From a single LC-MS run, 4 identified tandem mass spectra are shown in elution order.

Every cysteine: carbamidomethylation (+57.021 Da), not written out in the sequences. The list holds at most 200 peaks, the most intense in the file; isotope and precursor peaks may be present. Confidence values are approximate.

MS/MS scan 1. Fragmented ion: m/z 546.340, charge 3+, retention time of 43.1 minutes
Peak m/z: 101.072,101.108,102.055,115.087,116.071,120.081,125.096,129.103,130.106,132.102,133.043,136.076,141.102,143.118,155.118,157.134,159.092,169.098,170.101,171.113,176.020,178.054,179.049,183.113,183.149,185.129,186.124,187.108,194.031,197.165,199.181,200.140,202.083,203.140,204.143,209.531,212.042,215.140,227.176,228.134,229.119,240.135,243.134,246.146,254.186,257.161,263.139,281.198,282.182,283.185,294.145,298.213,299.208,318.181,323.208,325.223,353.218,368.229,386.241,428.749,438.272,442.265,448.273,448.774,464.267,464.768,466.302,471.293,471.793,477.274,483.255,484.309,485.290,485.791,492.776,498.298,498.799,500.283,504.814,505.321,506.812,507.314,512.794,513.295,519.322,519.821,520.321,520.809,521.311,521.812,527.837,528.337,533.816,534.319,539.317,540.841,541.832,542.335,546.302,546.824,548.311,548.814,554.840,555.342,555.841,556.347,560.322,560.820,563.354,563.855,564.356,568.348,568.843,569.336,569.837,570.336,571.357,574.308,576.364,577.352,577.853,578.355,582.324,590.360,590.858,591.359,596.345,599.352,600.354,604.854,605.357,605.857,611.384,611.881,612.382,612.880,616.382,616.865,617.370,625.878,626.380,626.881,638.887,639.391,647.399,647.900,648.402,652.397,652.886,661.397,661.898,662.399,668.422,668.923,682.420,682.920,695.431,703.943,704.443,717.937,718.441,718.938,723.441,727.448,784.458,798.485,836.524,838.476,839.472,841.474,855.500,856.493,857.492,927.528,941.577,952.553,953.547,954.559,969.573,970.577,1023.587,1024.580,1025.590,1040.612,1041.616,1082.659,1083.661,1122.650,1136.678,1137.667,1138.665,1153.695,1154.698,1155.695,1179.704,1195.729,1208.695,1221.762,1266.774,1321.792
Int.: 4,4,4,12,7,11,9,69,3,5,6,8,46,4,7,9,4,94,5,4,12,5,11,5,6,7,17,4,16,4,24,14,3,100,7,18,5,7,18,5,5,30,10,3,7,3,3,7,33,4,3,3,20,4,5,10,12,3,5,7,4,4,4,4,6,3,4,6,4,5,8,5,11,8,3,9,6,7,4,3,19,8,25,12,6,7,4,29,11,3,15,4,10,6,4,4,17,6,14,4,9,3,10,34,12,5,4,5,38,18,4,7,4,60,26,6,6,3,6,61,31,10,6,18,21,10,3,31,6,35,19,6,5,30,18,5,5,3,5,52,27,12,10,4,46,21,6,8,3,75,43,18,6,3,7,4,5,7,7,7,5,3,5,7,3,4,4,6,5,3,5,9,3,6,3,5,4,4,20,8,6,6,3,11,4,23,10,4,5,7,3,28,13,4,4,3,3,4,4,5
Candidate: KAVSNVKEIIAPALLA
Chance of being right: 0.99
Mods: none
Intensity explained: 48%
Bond coverage: 13 of 15
Measured neutral mass: 1635.998 Da
Labelled peaks: [(101.108, "a1"), (102.055, "imm E"), (141.102, "b3-H2O^2"), (143.118, "internal-AV-CO"), (169.098, "internal-AP"), (170.101, "internal-AP isotope"), (171.113, "internal-AV"), (183.113, "b2-NH3"), (185.129, "y2-H2O"), (187.108, "internal-VS"), (199.181, "internal-II-CO"), (200.140, "b2"), (202.083, "internal-SN"), (203.140, "y2"), (204.143, "y2 isotope"), (215.140, "internal-EI-CO"), (227.176, "internal-II"), (240.135, "internal-APA"), (243.134, "internal-EI"), (281.198, "b3-H2O"), (282.182, "b3-NH3"), (283.185, "b3-NH3 isotope"), (298.213, "y3-H2O"), (299.208, "b3"), (353.218, "internal-IAPA"), (368.229, "b4-H2O"), (386.241, "b4"), (428.749, "b8^2"), (483.255, "b5-NH3"), (484.309, "y5"), (485.290, "b9^2"), (485.791, "b9^2 isotope"), (500.283, "b5"), (541.832, "b10^2"), (542.335, "b10^2 isotope"), (568.348, "b11-H2O^2"), (568.843, "b11-NH3^2"), (571.357, "a6"), (577.352, "b11^2"), (577.853, "b11^2 isotope"), (578.355, "b11^2 2nd isotope"), (582.324, "b6-NH3"), (599.352, "b6"), (600.354, "b6 isotope"), (617.370, "b12-NH3^2"), (625.878, "b12^2"), (626.380, "b12^2 isotope"), (626.881, "b12^2 2nd isotope"), (652.397, "b13-H2O^2"), (652.886, "b13-NH3^2"), (661.397, "b13^2"), (661.898, "b13^2 isotope"), (662.399, "b13^2 2nd isotope"), (717.937, "b14^2"), (718.441, "b14^2 isotope"), (718.938, "b14^2 2nd isotope"), (727.448, "b7"), (838.476, "b8-H2O"), (839.472, "b8-H2O isotope"), (856.493, "b8"), (857.492, "b8 isotope"), (941.577, "a9"), (952.553, "b9-NH3"), (969.573, "b9"), (970.577, "b9 isotope"), (1082.659, "b10"), (1083.661, "b10 isotope"), (1136.678, "b11-NH3"), (1153.695, "b11"), (1154.698, "b11 isotope"), (1155.695, "b11 2nd isotope"), (1321.792, "b13")]

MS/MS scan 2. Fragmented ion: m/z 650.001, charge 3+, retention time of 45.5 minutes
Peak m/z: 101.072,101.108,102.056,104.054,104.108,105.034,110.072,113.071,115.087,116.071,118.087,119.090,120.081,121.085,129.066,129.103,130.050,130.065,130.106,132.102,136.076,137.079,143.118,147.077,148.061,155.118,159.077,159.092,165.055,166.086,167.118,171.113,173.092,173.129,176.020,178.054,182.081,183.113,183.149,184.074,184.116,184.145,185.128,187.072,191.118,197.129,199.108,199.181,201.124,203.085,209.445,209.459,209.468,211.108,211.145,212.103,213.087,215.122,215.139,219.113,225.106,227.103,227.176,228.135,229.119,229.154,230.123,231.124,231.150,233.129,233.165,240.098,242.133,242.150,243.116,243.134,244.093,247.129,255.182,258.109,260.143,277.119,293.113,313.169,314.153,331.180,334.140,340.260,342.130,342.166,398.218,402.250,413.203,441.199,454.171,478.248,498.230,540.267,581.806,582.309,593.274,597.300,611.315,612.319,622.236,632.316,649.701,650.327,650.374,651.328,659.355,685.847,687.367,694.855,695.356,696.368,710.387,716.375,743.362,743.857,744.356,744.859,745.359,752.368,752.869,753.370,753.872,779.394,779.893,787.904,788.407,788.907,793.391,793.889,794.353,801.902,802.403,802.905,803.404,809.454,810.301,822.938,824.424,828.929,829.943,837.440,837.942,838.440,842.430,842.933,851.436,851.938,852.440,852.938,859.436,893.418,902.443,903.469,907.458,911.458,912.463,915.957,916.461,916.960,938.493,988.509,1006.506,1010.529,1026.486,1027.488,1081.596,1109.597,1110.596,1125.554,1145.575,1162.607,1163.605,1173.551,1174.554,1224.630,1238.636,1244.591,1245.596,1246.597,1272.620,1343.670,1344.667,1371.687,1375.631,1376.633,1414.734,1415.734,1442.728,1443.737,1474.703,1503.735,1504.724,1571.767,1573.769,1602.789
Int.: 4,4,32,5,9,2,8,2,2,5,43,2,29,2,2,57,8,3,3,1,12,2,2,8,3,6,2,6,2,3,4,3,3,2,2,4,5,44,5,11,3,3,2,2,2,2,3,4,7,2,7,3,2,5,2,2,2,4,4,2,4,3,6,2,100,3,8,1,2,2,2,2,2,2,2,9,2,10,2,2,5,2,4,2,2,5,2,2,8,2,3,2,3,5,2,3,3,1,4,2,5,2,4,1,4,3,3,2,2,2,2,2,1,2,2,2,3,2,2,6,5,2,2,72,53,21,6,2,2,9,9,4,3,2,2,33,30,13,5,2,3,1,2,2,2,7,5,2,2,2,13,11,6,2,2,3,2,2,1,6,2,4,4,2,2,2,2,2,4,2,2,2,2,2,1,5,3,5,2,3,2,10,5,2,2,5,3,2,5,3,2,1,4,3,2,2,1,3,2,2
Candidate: KMAFDSNVLRPEDVVEV
Chance of being right: 0.99
Mods: none
Intensity explained: 54%
Bond coverage: 13 of 16
Measured neutral mass: 1946.981 Da
Labelled peaks: [(101.108, "a1"), (102.056, "imm E"), (104.054, "imm M"), (118.087, "y1"), (119.090, "y1 isotope"), (120.081, "imm F"), (121.085, "imm F isotope"), (191.118, "internal-AF-CO"), (199.108, "internal-PE-CO"), (203.085, "internal-MA"), (219.113, "internal-AF"), (227.103, "internal-PE"), (229.119, "y2-H2O"), (230.123, "y2-H2O isotope"), (231.124, "y2-H2O 2nd isotope"), (242.133, "b2-H2O"), (243.116, "b2-NH3"), (247.129, "y2"), (260.143, "b2"), (313.169, "b3-H2O"), (314.153, "b3-NH3"), (331.180, "b3"), (334.140, "internal-AFD"), (342.130, "internal-PED"), (441.199, "internal-PEDV"), (478.248, "b4"), (498.230, "internal-RPED"), (540.267, "internal-PEDVV"), (581.806, "b10^2"), (582.309, "b10^2 isotope"), (593.274, "b5"), (685.847, "b12-H2O^2"), (694.855, "b12^2"), (695.356, "b12^2 isotope"), (743.362, "b13-H2O^2"), (743.857, "b13-NH3^2"), (744.356, "b13-NH3^2 isotope"), (744.859, "b13-NH3^2 2nd isotope"), (745.359, "b13-NH3^2 3rd isotope"), (752.368, "b13^2"), (752.869, "b13^2 isotope"), (753.370, "b13^2 2nd isotope"), (753.872, "b13^2 3rd isotope"), (793.391, "b14-NH3^2"), (793.889, "b14-NH3^2 isotope"), (794.353, "b7"), (801.902, "b14^2"), (802.403, "b14^2 isotope"), (802.905, "b14^2 2nd isotope"), (803.404, "b14^2 3rd isotope"), (842.430, "b15-H2O^2"), (842.933, "b15-H2O^2 isotope"), (851.436, "b15^2"), (851.938, "b15^2 isotope"), (852.440, "b15^2 2nd isotope"), (852.938, "b15^2 3rd isotope"), (893.418, "b8"), (915.957, "b16^2"), (916.461, "b16^2 isotope"), (916.960, "b16^2 2nd isotope"), (1006.506, "b9"), (1145.575, "b10-NH3"), (1162.607, "b10"), (1163.605, "b10 isotope"), (1371.687, "b12-NH3"), (1503.735, "b13"), (1602.789, "b14")]

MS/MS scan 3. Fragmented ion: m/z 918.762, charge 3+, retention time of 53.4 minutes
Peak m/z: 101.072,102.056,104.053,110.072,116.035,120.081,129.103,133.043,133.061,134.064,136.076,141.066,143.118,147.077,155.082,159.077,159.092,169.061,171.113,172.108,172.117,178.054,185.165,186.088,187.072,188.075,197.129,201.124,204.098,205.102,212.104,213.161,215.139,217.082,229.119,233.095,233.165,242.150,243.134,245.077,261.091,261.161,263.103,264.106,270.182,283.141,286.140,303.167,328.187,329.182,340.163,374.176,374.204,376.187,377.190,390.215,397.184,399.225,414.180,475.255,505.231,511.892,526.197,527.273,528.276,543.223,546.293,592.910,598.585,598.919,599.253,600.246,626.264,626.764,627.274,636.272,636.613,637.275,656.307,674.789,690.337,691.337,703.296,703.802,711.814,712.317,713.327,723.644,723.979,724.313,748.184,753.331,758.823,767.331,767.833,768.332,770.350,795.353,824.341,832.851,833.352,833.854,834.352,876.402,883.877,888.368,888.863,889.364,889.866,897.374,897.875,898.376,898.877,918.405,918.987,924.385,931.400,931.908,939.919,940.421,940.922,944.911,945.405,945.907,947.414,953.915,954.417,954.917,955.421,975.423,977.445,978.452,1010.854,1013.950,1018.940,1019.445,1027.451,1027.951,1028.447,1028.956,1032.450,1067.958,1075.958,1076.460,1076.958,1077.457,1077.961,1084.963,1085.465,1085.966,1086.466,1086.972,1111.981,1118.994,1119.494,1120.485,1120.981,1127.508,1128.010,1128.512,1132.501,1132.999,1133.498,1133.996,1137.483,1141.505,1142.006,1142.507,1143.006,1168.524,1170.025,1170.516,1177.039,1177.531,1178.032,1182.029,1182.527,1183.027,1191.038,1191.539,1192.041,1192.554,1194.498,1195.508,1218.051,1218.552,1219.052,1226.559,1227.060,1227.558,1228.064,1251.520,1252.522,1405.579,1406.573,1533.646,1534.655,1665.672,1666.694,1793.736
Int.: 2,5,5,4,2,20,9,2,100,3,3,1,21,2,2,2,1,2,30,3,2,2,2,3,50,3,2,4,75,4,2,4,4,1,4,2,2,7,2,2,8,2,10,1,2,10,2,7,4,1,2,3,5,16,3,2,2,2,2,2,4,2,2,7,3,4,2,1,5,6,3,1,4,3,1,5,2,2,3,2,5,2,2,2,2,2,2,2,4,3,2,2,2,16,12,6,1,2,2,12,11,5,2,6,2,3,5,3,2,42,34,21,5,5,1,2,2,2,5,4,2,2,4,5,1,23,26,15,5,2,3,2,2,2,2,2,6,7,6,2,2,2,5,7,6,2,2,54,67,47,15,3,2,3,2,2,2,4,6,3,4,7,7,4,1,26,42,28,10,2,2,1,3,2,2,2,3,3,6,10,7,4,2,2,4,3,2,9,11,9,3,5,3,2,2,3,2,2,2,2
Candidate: KNFHYGETCGGPGQMEIFDLVAVAN
Chance of being right: 0.99
Mods: only the fixed ones
Intensity explained: 88%
Bond coverage: 21 of 24
Measured neutral mass: 2753.264 Da
Labelled peaks: [(101.072, "imm Q"), (102.056, "imm E"), (104.053, "imm M"), (110.072, "imm H"), (116.035, "y1-NH3"), (120.081, "imm F"), (133.043, "imm C(cam)"), (133.061, "y1"), (134.064, "y1 isotope"), (136.076, "imm Y"), (143.118, "internal-VA-CO"), (155.082, "internal-GP"), (171.113, "internal-VA"), (172.117, "internal-VA isotope"), (185.165, "internal-LV-CO"), (186.088, "y2-H2O"), (187.072, "y2-NH3"), (188.075, "y2-NH3 isotope"), (201.124, "internal-DL-CO"), (204.098, "y2"), (205.102, "y2 isotope"), (212.104, "internal-GGP"), (213.161, "internal-LV"), (215.139, "internal-EI-CO"), (229.119, "internal-DL"), (233.095, "internal-ME-CO"), (233.165, "internal-IF-CO"), (242.150, "internal-AVA"), (243.134, "internal-EI"), (261.091, "internal-ME"), (261.161, "internal-IF"), (263.103, "internal-FD"), (264.106, "internal-FD isotope"), (270.182, "internal-VAV"), (283.141, "internal-PGQ"), (286.140, "y3-NH3"), (303.167, "y3"), (328.187, "internal-DLV"), (340.163, "internal-GPGQ"), (374.176, "internal-MEI"), (374.204, "y4"), (376.187, "internal-IFD"), (377.190, "internal-IFD isotope"), (390.215, "b3"), (399.225, "internal-DLVA"), (414.180, "internal-PGQM"), (475.255, "internal-FDLV"), (505.231, "internal-EIFD"), (527.273, "b4"), (528.276, "b4 isotope"), (543.223, "internal-PGQME"), (626.264, "b11^2"), (626.764, "b11^2 isotope"), (656.307, "internal-PGQMEI"), (674.789, "b12^2"), (690.337, "b5"), (691.337, "b5 isotope"), (703.296, "b13^2"), (703.802, "b13^2 isotope"), (758.823, "b14-NH3^2"), (767.331, "b14^2"), (767.833, "b14^2 isotope"), (768.332, "b14^2 2nd isotope"), (824.341, "b15-NH3^2"), (832.851, "b15^2"), (833.352, "b15^2 isotope"), (833.854, "b15^2 2nd isotope"), (834.352, "b15^2 3rd isotope"), (876.402, "b7"), (888.368, "b16-H2O^2"), (888.863, "b16-NH3^2"), (889.364, "b16-NH3^2 isotope"), (889.866, "b16-NH3^2 2nd isotope"), (897.374, "b16^2"), (897.875, "b16^2 isotope"), (898.376, "b16^2 2nd isotope"), (898.877, "b16^2 3rd isotope"), (944.911, "b17-H2O^2"), (945.405, "b17-NH3^2"), (945.907, "b17-NH3^2 isotope"), (953.915, "b17^2"), (954.417, "b17^2 isotope"), (954.917, "b17^2 2nd isotope"), (955.421, "b17^2 3rd isotope"), (977.445, "b8"), (978.452, "b8 isotope"), (1018.940, "b18-NH3^2"), (1019.445, "b18-NH3^2 isotope"), (1027.451, "b18^2"), (1027.951, "b18^2 isotope"), (1028.447, "b18^2 2nd isotope"), (1028.956, "b18^2 3rd isotope"), (1075.958, "b19-H2O^2"), (1076.460, "b19-H2O^2 isotope"), (1076.958, "b19-H2O^2 2nd isotope"), (1077.457, "b19-H2O^2 3rd isotope"), (1084.963, "b19^2"), (1085.465, "b19^2 isotope"), (1085.966, "b19^2 2nd isotope"), (1086.466, "b19^2 3rd isotope"), (1132.501, "b20-H2O^2"), (1132.999, "b20-NH3^2"), (1133.498, "b20-NH3^2 isotope"), (1133.996, "b20-NH3^2 2nd isotope"), (1137.483, "b9"), (1141.505, "b20^2"), (1142.006, "b20^2 isotope"), (1142.507, "b20^2 2nd isotope"), (1143.006, "b20^2 3rd isotope"), (1182.029, "b21-H2O^2"), (1182.527, "b21-NH3^2"), (1183.027, "b21-NH3^2 isotope"), (1191.038, "b21^2"), (1191.539, "b21^2 isotope"), (1192.041, "b21^2 2nd isotope"), (1194.498, "b10"), (1195.508, "b10 isotope"), (1218.051, "b22-NH3^2"), (1218.552, "b22-NH3^2 isotope"), (1219.052, "b22-NH3^2 2nd isotope"), (1226.559, "b22^2"), (1227.060, "b22^2 isotope"), (1227.558, "b22^2 2nd isotope"), (1228.064, "b22^2 3rd isotope"), (1251.520, "b11"), (1252.522, "b11 isotope"), (1533.646, "b14"), (1534.655, "b14 isotope"), (1793.736, "b16")]

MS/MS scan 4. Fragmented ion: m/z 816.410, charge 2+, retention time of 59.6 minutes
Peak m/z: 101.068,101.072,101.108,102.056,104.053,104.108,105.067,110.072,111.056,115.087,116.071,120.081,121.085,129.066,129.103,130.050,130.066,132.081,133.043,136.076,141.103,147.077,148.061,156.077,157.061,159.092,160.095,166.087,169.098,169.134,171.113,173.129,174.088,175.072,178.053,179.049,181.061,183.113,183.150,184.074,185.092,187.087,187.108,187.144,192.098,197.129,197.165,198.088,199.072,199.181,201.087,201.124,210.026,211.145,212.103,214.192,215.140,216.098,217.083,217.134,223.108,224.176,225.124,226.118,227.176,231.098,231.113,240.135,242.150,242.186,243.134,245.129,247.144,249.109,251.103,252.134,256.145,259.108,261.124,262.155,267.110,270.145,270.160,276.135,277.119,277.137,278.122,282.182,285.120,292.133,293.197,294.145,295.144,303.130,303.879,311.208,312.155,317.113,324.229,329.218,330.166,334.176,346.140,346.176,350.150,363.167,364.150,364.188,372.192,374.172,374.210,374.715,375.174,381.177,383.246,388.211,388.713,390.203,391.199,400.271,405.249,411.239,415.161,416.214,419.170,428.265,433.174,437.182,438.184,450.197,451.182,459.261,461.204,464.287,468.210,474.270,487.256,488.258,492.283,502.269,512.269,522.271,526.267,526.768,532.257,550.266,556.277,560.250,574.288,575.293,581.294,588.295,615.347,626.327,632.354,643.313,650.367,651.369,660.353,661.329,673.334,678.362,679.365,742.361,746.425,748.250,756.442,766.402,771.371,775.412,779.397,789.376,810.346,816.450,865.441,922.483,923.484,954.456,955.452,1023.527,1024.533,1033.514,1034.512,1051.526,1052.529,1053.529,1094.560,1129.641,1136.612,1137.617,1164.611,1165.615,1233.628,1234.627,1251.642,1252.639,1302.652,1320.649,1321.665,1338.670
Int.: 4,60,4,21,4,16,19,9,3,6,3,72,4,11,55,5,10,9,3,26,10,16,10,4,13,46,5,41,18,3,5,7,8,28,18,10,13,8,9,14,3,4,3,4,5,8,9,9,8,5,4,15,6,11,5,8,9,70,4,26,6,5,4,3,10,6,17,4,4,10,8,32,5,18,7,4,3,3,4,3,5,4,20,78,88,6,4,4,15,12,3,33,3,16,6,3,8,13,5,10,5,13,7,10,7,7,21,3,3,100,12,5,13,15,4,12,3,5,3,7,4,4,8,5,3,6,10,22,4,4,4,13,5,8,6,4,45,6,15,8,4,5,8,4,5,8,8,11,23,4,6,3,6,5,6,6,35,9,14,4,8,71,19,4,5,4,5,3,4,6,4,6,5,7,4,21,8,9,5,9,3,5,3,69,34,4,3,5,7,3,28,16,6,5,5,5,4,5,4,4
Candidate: KLSYWPFEISSQF
Chance of being right: 0.99
Mods: none
Intensity explained: 57%
Bond coverage: 11 of 12
Measured neutral mass: 1630.805 Da
Labelled peaks: [(101.072, "imm Q"), (101.108, "a1"), (102.056, "imm E"), (120.081, "imm F"), (121.085, "imm F isotope"), (136.076, "imm Y"), (159.092, "imm W"), (160.095, "imm W isotope"), (166.087, "y1"), (214.192, "a2"), (224.176, "b2-H2O"), (242.186, "b2"), (276.135, "y2-H2O"), (277.119, "y2-NH3"), (277.137, "y2-H2O isotope"), (278.122, "y2-NH3 isotope"), (285.120, "internal-SSQ-H2O"), (294.145, "y2"), (303.130, "internal-SSQ"), (311.208, "b3-H2O"), (312.155, "internal-EIS-H2O"), (329.218, "b3"), (330.166, "internal-EIS"), (346.176, "internal-LSY-H2O"), (363.167, "y3-H2O"), (364.150, "y3-NH3"), (364.188, "internal-LSY"), (372.192, "internal-FEI-H2O"), (374.172, "internal-PFE"), (375.174, "internal-PFE isotope"), (381.177, "y3"), (388.211, "b6^2"), (388.713, "b6^2 isotope"), (390.203, "internal-FEI"), (416.214, "internal-ISSQ"), (419.170, "internal-SYW-H2O"), (437.182, "internal-SYW"), (438.184, "internal-SYW isotope"), (450.197, "y4-H2O"), (451.182, "y4-NH3"), (464.287, "a4"), (468.210, "y4"), (474.270, "b4-H2O"), (487.256, "internal-PFEI"), (488.258, "internal-PFEI isotope"), (492.283, "b4"), (526.267, "b8^2"), (526.768, "b8^2 isotope"), (550.266, "internal-LSYW"), (560.250, "internal-WPFE"), (574.288, "internal-PFEIS"), (575.293, "internal-PFEIS isotope"), (581.294, "y5"), (626.327, "b10^2"), (650.367, "a5"), (651.369, "a5 isotope"), (660.353, "b5-H2O"), (661.329, "b5-NH3"), (678.362, "b5"), (679.365, "b5 isotope"), (775.412, "b6"), (922.483, "b7"), (923.484, "b7 isotope"), (954.456, "y8"), (955.452, "y8 isotope"), (1023.527, "a8"), (1024.533, "a8 isotope"), (1033.514, "b8-H2O"), (1034.512, "b8-H2O isotope"), (1051.526, "b8"), (1052.529, "b8 isotope"), (1053.529, "b8 2nd isotope"), (1136.612, "a9"), (1137.617, "a9 isotope"), (1164.611, "b9"), (1165.615, "b9 isotope"), (1233.628, "b10-H2O"), (1234.627, "b10-H2O isotope"), (1251.642, "b10"), (1252.639, "b10 isotope"), (1338.670, "b11")]

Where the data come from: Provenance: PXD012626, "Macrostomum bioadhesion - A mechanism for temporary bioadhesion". Sample organism: Macrostomum lignano. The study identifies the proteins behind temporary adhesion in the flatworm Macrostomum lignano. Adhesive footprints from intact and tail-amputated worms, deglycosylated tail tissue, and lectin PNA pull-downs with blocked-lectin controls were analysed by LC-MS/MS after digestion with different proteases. Sample conditions: strain: DV1; material: tail tissue; extract: deglycosylated. Protease for the digest: Lys-N. Fragmentation was carried out by HCD, with Q Exactive as the instrument.